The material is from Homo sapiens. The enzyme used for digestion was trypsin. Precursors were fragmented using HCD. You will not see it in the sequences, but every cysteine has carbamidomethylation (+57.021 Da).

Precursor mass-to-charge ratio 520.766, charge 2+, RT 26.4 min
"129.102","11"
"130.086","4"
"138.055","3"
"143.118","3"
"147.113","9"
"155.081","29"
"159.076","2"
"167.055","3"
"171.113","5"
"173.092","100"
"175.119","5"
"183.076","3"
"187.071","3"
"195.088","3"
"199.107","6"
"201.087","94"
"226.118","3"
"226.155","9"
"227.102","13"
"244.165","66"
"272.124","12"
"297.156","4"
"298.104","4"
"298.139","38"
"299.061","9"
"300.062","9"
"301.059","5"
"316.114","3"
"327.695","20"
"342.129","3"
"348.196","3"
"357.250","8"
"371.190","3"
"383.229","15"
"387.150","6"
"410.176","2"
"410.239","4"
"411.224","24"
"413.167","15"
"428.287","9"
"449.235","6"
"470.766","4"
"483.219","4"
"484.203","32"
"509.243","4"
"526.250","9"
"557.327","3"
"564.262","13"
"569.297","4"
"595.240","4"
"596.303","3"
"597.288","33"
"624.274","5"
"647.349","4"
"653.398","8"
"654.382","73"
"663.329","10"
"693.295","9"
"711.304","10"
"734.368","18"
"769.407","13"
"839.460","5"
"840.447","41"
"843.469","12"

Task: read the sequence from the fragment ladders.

With a charge of 2+, the precursor at m/z 520.766 amounts to 1039.517 Da as a neutral molecule.

y ions in order from the C-terminus, measured from water plus a proton (19.018):
y1 147.113: +128.095 = K
y2 244.165: +97.052 = P
y3 357.250: +113.085 = L/I
y4 428.287: +71.037 = A
y5 557.327: +129.040 = a gap consistent with E
y6 654.382: +97.055 = P
y7 769.407: +115.025 = D
y8 840.447: +71.040 = A
From the last y ion to the intact peptide (MH+): 200.08 = tentatively A + E, order unknown

For the b series, read from the N-terminus and start from a proton (1.007):
b2 201.087: +200.080 = tentatively A + E, order unknown
b3 272.124: +71.037 = A
b4 387.150: +115.026 = D
b5 484.203: +97.053 = P

Partial sequence: [gap 200.080]ADP[gap 129.040]ALPK. Leu and Ile weigh the same, so both are written L.

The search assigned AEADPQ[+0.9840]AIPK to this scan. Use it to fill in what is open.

200.080 = AE (calculated 200.080)
129.040 = Q[+0.9840] (calculated 129.043)
The peptide's calculated mass is 1039.519 Da.

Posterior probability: 0.99
Fragment matches: a2 (173.092), b2 (201.087), y6 (654.382), y2 (244.165), y8 (840.447), internal-PQ[+0.9840]A (298.139), b5 (484.203), internal-PQ[+0.9840]AI (411.224), y6^2 (327.695), internal-EADP (413.167), y7 (769.407), internal-PQ[+0.9840] (227.102), b3 (272.124), y1-H2O (129.102), y1 (147.113), y2-H2O (226.155), y4 (428.287), y3 (357.250), b4 (387.150), internal-PQ[+0.9840]-CO (199.107), internal-EAD-H2O (298.104), b6-H2O (595.240), y1-NH3 (130.086), internal-DPQ[+0.9840] (342.129), b2-H2O (183.076), y5 (557.327), internal-EAD (316.114), internal-AD (187.071), internal-AD-CO (159.076)